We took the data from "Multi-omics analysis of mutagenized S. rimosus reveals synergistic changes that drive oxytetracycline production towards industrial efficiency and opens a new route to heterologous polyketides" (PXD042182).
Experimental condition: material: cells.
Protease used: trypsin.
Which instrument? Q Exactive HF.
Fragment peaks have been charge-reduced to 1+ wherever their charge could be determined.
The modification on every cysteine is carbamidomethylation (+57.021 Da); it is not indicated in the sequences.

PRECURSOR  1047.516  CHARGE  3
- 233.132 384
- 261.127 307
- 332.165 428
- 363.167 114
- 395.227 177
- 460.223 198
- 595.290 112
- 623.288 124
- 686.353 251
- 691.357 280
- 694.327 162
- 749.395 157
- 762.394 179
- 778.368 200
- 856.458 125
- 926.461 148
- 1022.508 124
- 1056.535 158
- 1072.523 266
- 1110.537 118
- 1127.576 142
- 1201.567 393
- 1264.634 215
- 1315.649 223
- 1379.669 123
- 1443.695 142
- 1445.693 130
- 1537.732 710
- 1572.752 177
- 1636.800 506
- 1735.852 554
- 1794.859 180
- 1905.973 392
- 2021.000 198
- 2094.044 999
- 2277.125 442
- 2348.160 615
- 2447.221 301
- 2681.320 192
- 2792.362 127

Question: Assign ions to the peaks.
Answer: 395.227 (y3 +FTK), 686.353 (y6 +SGF), 856.458 (y8 +AV), 1056.535 (y10 +AE), 1127.576 (y11 +A), 1264.634 (y12 +H), 1379.669 (y13 +D), 1537.732 (y15 +GT), 1636.800 (y16 +V), 1735.852 (y17 +V), 1905.973 (y19 +GL), 2021.000 (y20 +D), 2277.125 (y23 +GAQ), 2348.160 (y24 +A), 2447.221 (y25 +V), 2681.320 (y27 +YA), 261.127 (b2 +M(+15.99)I), 332.165 (b3 +A), 460.223 (b4 +Q), 623.288 (b5 +Y), 694.327 (b6 +A), 2792.362 (y28-NH3), 233.132 (a2), 595.290 (a5), 363.167 (internal AQY)

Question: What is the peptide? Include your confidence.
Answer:
1) M(+15.99)IAQYAVAGAQDGLVVGTDHAAEAVSGFFTK (confidence 99%)

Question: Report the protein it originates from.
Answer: NH(3)-dependent NAD(+) synthetase (nadE1, A0ABY3YY40), residues 151 to 181.

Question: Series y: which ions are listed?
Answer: y3, y6, y8, y10, y11, y12, y13, y15, y16, y17, y19, y20, y23, y24, y25 and y27.